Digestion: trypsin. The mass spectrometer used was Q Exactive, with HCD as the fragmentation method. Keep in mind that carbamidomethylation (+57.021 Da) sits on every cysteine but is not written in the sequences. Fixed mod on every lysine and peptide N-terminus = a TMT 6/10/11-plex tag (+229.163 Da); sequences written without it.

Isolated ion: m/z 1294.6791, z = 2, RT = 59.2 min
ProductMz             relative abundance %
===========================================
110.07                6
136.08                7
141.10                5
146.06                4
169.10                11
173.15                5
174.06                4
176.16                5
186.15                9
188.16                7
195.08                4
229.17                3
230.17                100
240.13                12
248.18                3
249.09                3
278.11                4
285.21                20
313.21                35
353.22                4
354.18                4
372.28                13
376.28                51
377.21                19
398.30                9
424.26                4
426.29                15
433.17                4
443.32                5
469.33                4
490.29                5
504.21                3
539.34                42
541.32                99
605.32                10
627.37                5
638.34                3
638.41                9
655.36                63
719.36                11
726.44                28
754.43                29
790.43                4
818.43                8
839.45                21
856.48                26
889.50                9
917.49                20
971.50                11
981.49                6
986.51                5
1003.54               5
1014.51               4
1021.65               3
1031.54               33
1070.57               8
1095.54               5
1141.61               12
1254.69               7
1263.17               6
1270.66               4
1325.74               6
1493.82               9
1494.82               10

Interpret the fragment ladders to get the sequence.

Precursor: m/z 1294.6791; charge: 2+; neutral mass: 2587.344 Da.

Beginning at water plus a proton (19.018), read the y ions from the C-terminus:
y1 376.28: +357.26 = K(+229.16)
y2 539.34: +163.06 = Y
y3 638.41: +99.07 = V
y(n) 856.48: +218.07 = a gap (could be A + M(+15.99), or M + S, in either order)
y(n) 971.50: +115.02 = D
y(n) 1070.57: +99.07 = V
y(n) 1141.61: +71.04 = A
y(n) 1254.69: +113.08 = L/I
y(n) 1325.74: +71.05 = A
y(n) 1493.82: +168.08 = a gap (could be A + P, in either order)
Step from the last y ion to MH+: 1094.53 = a stretch of undetermined residues

We read the b series from the N-terminus, starting from a proton (1.007):
b1 377.21: +376.20 = M(+15.99) with the terminal +229.16
b2 490.29: +113.08 = L/I
b3 605.32: +115.03 = D
b4 719.36: +114.04 = N
b5 818.43: +99.07 = V
b6 981.49: +163.06 = Y
b7 1095.54: +114.05 = N

Partial sequence: M[Oxidation]LDNVYN[gap 168.08]ALAVD[gap 218.07]VYK. L = Leu or Ile.

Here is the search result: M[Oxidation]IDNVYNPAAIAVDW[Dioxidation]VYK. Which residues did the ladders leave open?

Gap 168.08 -> PA (168.090)
Gap 218.07 -> W[Dioxidation] (218.069)
Total: 2587.340 Da calculated, 2587.344 Da from the precursor.

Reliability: probable
Ion assignments:
- immonium Y, 136.08
- cleaved tag, 230.17
- internal PAA, 240.13
- internal PAAI, 353.22
- internal NPAA, 354.18
- y1, 376.28
- b1, 377.21
- internal PAAIA, 424.26
- b2-CH4SO, 426.29
- internal VDW[Dioxidation], 433.17
- b2, 490.29
- internal AVDW[Dioxidation], 504.21
- y2, 539.34
- b3-CH4SO, 541.32
- b3, 605.32
- y3, 638.41
- b4-CH4SO, 655.36
- b4, 719.36
- b5-CH4SO, 754.43
- a5, 790.43
- b5, 818.43
- y4-NH3, 839.45
- y4, 856.48
- b6-CH4SO, 917.49
- y5, 971.50
- b6, 981.49
- b7-CH4SO, 1031.54
- y6, 1070.57
- b7, 1095.54
- y7, 1141.61
- y8, 1254.69
- b10-CH4SO, 1270.66
- y9, 1325.74
- y11, 1493.82
- y11 13C, 1494.82